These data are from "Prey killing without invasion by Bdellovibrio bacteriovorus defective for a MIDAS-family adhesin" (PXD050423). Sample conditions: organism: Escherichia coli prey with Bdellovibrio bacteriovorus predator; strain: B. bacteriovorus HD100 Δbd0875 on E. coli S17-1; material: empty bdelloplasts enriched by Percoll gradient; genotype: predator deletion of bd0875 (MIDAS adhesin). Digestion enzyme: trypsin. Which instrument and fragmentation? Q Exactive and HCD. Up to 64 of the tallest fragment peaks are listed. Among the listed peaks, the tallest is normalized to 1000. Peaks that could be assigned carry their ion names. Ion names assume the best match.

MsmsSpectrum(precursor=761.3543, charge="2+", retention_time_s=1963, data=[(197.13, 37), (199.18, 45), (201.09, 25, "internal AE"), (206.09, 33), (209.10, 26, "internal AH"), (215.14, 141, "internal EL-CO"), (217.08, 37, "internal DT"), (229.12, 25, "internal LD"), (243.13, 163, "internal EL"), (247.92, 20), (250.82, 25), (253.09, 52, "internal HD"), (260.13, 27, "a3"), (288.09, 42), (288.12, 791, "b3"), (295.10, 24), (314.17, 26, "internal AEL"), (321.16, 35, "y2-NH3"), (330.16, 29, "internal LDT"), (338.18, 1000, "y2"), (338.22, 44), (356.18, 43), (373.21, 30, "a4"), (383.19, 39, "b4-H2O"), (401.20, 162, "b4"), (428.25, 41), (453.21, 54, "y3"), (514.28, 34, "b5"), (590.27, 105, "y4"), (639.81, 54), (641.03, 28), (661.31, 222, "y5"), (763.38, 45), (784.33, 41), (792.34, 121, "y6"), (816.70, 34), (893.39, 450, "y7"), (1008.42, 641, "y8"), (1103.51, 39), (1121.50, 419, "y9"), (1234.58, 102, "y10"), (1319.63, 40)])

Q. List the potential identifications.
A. SAELLDTMAHDYR, 99%

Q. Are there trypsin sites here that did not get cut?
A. Count: 0.

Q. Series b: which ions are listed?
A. b3, b4 and b5.

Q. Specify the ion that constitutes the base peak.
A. m/z 338.18 is assigned as y2, that is, the last 2 residues (YR), charge 1+.

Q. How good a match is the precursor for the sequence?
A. m/z (calc) = 761.3537; error = +0.7 ppm.